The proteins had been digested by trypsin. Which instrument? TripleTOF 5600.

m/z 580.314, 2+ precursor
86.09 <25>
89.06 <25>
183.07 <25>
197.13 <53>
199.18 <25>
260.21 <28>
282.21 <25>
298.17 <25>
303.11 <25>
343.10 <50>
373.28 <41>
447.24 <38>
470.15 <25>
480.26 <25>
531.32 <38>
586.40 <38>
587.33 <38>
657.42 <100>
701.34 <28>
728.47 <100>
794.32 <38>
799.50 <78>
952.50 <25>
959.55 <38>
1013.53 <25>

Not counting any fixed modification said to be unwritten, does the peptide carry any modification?
Yes, it is modified: carbamidomethylation on C3.

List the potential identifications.
  EAC[+57.0215]AAANVLLK: very high

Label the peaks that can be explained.
657.42 -> y6; 728.47 -> y7; 799.50 -> y8; 373.28 -> y3; 586.40 -> y5; 959.55 -> y9; 1013.53 -> b10; 303.11 -> internal AC[+57.0215]A; 480.26 -> y9^2

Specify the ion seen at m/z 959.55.
Peak m/z 959.55 -> y9: the last 9 residues (CAAANVLLK), charge 1+.

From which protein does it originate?
Deoxyribose-phosphate aldolase (deoC, Q8XB36), residues 127 to 137.

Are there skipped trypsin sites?
None present.